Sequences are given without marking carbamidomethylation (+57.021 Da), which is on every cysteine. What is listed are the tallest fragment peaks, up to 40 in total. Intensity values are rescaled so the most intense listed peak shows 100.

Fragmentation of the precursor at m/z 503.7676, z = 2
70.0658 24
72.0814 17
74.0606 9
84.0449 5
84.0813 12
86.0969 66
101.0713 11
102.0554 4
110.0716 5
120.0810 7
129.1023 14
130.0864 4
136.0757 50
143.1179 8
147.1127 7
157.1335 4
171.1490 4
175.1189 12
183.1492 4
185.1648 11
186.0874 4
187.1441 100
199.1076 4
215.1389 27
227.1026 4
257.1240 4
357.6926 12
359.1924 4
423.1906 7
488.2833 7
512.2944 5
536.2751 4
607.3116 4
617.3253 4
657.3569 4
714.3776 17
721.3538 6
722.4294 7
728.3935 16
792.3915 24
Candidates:
  TLANALM[Oxidation]EK | high
Theoretical neutral mass: 1005.5165 Da
Error: +4.1 ppm
Share of listed intensity explained: 60%
Bond coverage: 6 of 8
Taxon: Acetivibrio thermocellus
Neutral mass: 1005.521 Da
Peaks accounted for: 74.0606 is a1 | 84.0449 is immonium E-H2O | 84.0813 is immonium K-NH3 | 86.0969 is immonium L/I | 102.0554 is immonium E | 129.1023 is y1-H2O | 130.0864 is y1-NH3 | 147.1127 is y1 | 186.0874 is AN internal | 187.1441 is a2 | 215.1389 is b2 | 257.1240 is ANA internal | 359.1924 is y3-CH4SO | 423.1906 is y3 | 536.2751 is y4 | 607.3116 is y5 | 657.3569 is y6-CH4SO | 721.3538 is y6 | 728.3935 is y7-CH4SO | 792.3915 is y7

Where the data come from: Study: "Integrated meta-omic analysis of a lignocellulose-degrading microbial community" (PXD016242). The proteins were cleaved with trypsin. MS/MS on Q Exactive, fragmentation by HCD.